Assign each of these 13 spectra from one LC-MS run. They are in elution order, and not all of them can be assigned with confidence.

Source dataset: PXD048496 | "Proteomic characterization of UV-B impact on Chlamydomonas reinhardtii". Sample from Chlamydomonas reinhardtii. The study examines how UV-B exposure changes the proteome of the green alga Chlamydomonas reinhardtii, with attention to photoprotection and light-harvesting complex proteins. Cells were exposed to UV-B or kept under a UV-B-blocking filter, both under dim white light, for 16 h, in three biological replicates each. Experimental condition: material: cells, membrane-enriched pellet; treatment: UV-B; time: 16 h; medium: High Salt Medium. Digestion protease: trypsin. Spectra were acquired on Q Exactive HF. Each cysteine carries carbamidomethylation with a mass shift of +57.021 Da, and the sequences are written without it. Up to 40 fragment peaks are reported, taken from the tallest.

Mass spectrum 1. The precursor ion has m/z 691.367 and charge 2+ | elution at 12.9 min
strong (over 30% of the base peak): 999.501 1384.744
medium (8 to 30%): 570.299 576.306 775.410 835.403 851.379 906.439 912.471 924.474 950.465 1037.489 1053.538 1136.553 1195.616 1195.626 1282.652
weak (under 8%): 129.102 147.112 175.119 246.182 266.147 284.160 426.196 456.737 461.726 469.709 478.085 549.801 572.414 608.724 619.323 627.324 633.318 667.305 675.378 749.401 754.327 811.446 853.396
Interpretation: VSPVSHGVCNVVK (confidence 99%)
Cleavages seen: 10 of 12; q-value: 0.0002; Taxon: Chlamydomonas reinhardtii; Precursor neutral mass: 1380.719 Da
Matched peaks: y1-H2O 129.102; y1 147.112; y2 246.182; b3-H2O 266.147; b3 284.160; y8(2+) 456.737; y5 619.323; y12-NH3(2+) 633.318; y7 775.410; y8 912.471; y9 999.501; b10 1037.489; b11 1136.553; y11 1195.626; y12 1282.652

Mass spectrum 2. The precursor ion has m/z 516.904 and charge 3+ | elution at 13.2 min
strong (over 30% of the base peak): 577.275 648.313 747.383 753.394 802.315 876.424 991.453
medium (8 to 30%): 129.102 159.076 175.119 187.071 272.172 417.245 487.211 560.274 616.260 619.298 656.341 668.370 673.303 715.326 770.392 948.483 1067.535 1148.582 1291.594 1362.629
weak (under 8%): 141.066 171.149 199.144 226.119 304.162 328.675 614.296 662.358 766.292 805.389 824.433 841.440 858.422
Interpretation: GEAGDKDEVACLER (confidence 99%)
Cleavages seen: 11 of 13; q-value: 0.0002; Taxon: Chlamydomonas reinhardtii; Precursor neutral mass: 1547.690 Da
Matched peaks: a2 159.076; y1 175.119; b2 187.071; y2 304.162; y3 417.245; y9(2+) 560.274; y4 577.275; y5 648.313; y12-NH3(2+) 673.303; y6 747.383; b8 802.315; y7-H2O 858.422; y7 876.424; y8 991.453; y11 1291.594; y12 1362.629

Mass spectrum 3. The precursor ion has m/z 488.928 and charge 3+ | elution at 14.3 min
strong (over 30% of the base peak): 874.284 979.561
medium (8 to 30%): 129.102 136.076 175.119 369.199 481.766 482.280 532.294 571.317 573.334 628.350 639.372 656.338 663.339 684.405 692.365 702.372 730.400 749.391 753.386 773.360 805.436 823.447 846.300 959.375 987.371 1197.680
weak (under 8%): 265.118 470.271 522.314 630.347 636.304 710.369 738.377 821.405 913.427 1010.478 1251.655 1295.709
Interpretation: KVNIPSYMCKPK (confidence 90%)
Cleavages seen: 5 of 11; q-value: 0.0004; Taxon: Chlamydomonas reinhardtii; Precursor neutral mass: 1463.762 Da
Matched peaks: y1-H2O 129.102; Imm-Y 136.076; y4 532.294; b6 639.372; y5 663.339; y7 913.427; y8 1010.478

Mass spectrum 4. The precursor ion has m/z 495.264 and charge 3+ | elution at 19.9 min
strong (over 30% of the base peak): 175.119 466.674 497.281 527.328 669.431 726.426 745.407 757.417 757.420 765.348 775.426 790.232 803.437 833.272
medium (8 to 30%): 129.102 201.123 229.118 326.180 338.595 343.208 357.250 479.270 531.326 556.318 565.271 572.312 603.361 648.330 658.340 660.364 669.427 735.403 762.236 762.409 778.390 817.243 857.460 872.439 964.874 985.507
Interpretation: AQAVELDPEDKLR (confidence 90%)
Cleavages seen: 5 of 12; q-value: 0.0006; Taxon: Chlamydomonas reinhardtii; Precursor neutral mass: 1482.770 Da
Matched peaks: y1 175.119; y4 531.326; y5 660.364; y6 757.420; y7 872.439

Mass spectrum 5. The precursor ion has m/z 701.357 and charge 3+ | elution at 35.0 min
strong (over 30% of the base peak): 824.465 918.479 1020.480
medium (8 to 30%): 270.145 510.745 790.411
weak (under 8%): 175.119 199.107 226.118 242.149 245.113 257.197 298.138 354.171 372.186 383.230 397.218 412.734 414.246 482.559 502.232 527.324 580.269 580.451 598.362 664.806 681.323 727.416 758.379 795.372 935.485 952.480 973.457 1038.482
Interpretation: LQEEKFDM[Oxidation]LQPEAIPAAR (confidence 90%)
Cleavages seen: 7 of 17; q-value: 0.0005; Taxon: Chlamydomonas reinhardtii; Precursor neutral mass: 2101.049 Da
Matched peaks: y1 175.119; b2 242.149; internal PEA 298.138; b3-NH3 354.171; y4-NH3 397.218; y8(2+) 412.734; y4 414.246; y5 527.324; y6 598.362; y7 727.416; b6-NH3 758.379; y8 824.465; y9-NH3 935.485; b8-CH4SO 973.457

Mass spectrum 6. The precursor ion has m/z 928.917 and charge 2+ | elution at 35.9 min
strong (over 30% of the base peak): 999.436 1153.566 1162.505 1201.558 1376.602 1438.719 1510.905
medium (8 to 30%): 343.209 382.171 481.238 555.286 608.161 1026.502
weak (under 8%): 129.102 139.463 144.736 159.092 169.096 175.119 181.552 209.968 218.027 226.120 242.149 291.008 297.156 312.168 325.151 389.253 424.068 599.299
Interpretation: [Gln->pyro-Glu]-QAAAGVDVYDEAEPDPAR (confidence 90%)
Cleavages seen: 8 of 17; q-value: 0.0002; Taxon: Chlamydomonas reinhardtii; Precursor neutral mass: 1855.819 Da
Matched peaks: internal PA 169.096; y1 175.119; a3 226.120; a4 297.156; b4 325.151; y3 343.209; b5 382.171; b6 481.238; y5 555.286; y9 999.436; y10 1162.505; y12 1376.602

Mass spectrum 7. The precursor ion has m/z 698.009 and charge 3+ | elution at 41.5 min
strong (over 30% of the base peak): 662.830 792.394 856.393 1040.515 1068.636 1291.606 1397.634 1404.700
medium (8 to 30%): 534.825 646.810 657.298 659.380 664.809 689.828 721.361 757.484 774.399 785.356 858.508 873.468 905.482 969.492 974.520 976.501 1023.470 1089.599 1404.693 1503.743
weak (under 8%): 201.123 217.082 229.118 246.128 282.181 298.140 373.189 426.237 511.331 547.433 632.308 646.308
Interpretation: DTVCIVLSDDTVDENKIR (confidence 90%)
Cleavages seen: 8 of 17; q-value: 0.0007; Taxon: Chlamydomonas reinhardtii; Precursor neutral mass: 2091.005 Da
Matched peaks: b2 217.082; b3-H2O 298.140; internal VCI 373.189; y11(2+) 646.308; y5 659.380; y6 774.399; y7 873.468; y8 974.520; y11 1291.606; y12 1404.700; y13 1503.743
Probable second peptide in the scan: GSPLALAQAYM[Oxidation]TR [z=2] - y5 657.298; y6 785.356; y7 856.393; y9 1040.515

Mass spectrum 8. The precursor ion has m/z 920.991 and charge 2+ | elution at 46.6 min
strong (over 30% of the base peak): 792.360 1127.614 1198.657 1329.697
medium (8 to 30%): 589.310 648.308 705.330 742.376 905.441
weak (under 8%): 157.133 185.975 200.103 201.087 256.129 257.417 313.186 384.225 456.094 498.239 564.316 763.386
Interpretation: AQLAQMAPVVKDEWVR (confidence 90%)
Cleavages seen: 7 of 15; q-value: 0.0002; Taxon: Chlamydomonas reinhardtii; Precursor neutral mass: 1839.967 Da
Matched peaks: b2 200.103; b3 313.186; b4 384.225; y9(2+) 564.316; y4 589.310; y9 1127.614; y10 1198.657; y11 1329.697

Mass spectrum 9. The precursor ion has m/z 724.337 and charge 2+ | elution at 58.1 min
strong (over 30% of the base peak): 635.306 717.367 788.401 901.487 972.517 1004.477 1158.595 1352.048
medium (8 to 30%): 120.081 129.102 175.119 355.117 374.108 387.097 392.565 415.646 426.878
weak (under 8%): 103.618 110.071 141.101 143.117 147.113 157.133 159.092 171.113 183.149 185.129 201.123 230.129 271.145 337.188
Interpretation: ECDAALAWLNER (confidence 99%)
Cleavages seen: 6 of 11; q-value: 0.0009; Taxon: Chlamydomonas reinhardtii; Precursor neutral mass: 1446.659 Da
Matched peaks: internal AL-CO 157.133; Imm-W 159.092; y1 175.119; internal AL 185.129; b3-H2O 387.097; y5 717.367; y6 788.401; y7 901.487; y8 972.517; y10 1158.595

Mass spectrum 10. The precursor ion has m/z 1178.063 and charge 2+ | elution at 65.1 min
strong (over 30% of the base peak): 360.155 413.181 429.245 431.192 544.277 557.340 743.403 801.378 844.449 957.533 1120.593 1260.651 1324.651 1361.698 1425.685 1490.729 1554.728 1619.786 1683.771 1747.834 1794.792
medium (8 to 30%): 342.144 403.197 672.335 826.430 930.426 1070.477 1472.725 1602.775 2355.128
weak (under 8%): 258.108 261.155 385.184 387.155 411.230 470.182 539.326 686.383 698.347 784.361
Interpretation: [Gln->pyro-Glu]-QFTALQEETGM[Oxidation]YITGEKPANK (confidence 99%)
Cleavages seen: 15 of 20; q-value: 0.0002; Taxon: Chlamydomonas reinhardtii; Precursor neutral mass: 2354.111 Da
Matched peaks: internal QE 258.108; y2 261.155; b3-H2O 342.144; b3 360.155; a4 403.197; b4-H2O 413.181; y4 429.245; b4 431.192; b5 544.277; y5 557.340; b6 672.335; y6 686.383; y7 743.403; b7 801.378; y8 844.449; b8 930.426; y9 957.533; b10-H2O 1070.477; y10 1120.593; y12-CH4SO 1260.651; y12 1324.651; y13-CH4SO 1361.698; y13 1425.685; y14 1554.728; y15-CH4SO 1619.786; y15 1683.771; precursor 2355.128

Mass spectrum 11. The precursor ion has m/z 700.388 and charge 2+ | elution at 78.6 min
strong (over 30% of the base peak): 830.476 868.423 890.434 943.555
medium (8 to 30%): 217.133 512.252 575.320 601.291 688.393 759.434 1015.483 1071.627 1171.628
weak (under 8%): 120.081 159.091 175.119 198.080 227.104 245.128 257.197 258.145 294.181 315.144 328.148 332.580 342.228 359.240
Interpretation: AAWQLAAISELAR (confidence 99%)
Cleavages seen: 8 of 12; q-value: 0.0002; Taxon: Chlamydomonas reinhardtii; Precursor neutral mass: 1398.761 Da
Matched peaks: Imm-W 159.091; y1 175.119; internal WQ 315.144; y3 359.240; y5 575.320; y6 688.393; y7 759.434; y8 830.476; y9 943.555; y10 1071.627

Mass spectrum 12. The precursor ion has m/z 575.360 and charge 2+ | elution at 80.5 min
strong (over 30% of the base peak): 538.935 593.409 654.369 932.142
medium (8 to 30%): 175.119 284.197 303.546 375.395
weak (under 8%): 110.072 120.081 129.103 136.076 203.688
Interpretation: VLALVPPWVR (confidence 90%)
Cleavages seen: 4 of 9; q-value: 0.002; Taxon: Chlamydomonas reinhardtii; Precursor neutral mass: 1148.705 Da
Matched peaks: y1 175.119; b3 284.197; b6 593.409; y5 654.369

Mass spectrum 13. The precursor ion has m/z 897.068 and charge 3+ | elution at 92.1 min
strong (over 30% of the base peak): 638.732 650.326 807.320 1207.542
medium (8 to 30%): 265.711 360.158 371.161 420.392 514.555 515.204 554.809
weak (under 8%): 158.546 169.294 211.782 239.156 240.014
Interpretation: [Gln->pyro-Glu]-QTGTSGFINSFPFDPAGMNSPSM[Oxidation]ATK (confidence 55%)
Precursor neutral mass: 2688.182 Da
Matched peaks: internal PFD 360.158; b4 371.161; b6 515.204; y6 650.326; y12 1207.542